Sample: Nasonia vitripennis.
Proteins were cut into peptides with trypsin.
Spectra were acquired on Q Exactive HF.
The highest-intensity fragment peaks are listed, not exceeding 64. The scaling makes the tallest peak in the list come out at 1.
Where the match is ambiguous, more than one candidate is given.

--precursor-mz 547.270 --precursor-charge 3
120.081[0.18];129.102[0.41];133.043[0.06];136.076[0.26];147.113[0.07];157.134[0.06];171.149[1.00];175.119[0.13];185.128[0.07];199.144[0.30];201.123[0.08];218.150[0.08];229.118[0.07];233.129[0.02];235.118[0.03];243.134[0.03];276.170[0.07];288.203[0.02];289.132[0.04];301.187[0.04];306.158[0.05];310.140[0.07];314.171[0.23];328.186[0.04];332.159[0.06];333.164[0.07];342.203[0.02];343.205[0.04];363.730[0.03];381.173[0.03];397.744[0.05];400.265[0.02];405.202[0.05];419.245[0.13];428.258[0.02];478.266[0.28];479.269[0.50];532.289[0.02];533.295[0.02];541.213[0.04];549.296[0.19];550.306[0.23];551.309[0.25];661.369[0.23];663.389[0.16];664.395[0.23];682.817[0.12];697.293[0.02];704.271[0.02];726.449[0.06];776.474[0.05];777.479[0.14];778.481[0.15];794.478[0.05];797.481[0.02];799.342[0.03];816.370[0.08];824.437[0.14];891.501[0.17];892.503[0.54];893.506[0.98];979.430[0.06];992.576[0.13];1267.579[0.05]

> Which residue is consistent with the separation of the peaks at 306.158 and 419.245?
The residue mass of leucine or isoleucine (L/I) is 113.084, which matches the gap of 113.087.

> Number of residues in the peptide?
13 residues long.

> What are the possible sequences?
FKPPDAC(cam)YIELMR
Confidence: very strong
Close rivals: n/a

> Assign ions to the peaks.
immonium Y	136.076
y5	661.369
immonium F	120.081
y6	824.437
y1	175.119
y3	419.245
y11^2+	682.817
b7	816.370
b2	276.170
immonium C(cam)	133.043
b8	979.430
y2	306.158
y10	1267.579
y2-NH3	289.132
b7-NH3	799.342

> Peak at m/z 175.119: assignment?
The peak at m/z 175.119 is y1: the last residue (R), charge 1+.

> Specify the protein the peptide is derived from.
Protein stoned-B (A0A7M7TDC4), residues 907 to 919.

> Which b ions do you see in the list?
b2, b7 and b8.

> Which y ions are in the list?
y1, y2, y3, y5, y6, y10 and y11.